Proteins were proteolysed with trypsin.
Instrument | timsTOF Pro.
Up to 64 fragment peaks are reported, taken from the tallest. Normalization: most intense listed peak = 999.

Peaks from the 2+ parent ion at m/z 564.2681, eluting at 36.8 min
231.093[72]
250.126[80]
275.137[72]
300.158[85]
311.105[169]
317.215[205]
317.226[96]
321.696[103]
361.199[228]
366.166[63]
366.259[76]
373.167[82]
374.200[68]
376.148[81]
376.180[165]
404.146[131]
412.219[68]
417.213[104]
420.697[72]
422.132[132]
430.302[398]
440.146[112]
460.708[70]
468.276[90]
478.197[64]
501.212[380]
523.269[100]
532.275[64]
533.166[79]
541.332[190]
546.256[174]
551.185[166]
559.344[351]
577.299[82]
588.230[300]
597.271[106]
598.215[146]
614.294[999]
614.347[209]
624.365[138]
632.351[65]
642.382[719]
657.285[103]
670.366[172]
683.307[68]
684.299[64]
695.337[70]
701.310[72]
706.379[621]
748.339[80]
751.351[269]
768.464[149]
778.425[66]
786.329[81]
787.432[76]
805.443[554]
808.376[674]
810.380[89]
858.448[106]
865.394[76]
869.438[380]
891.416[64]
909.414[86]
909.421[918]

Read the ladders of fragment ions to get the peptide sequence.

The uncharged mass of the precursor at m/z 564.2681 (2+) is 1126.522 Da.

y ladder (C-terminus first), start = water + proton (19.018):
y? 317.215: +298.197 = unidentified residues
y? 430.302: +113.087 = L/I
y? 559.344: +129.042 = E
y? 706.379: +147.035 = M(+15.99)
y? 869.438: +163.059 = Y
Last y ion to MH+: 258.09 = maybe E + E

Putting the steps together: [gap 258.09]YM[Oxidation]EL[gap 298.197]. This is not a full sequence. Read L as L or I.

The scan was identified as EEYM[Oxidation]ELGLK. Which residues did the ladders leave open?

EE accounts for the 258.09 gap (calc. 258.085).
GLK accounts for the 298.197 gap (calc. 298.200).
The whole peptide comes to 1126.522 Da, against 1126.522 measured.

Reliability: 99%
Marked peaks:
642.382 → y6-CH4SO
706.379 → y6
805.443 → y7-CH4SO
430.302 → y4
869.438 → y7
559.344 → y5
317.215 → y3
541.332 → y5-H2O
551.185 → b4-H2O
404.146 → b3-H2O
440.146 → internal-EYM[Oxidation]
231.093 → a2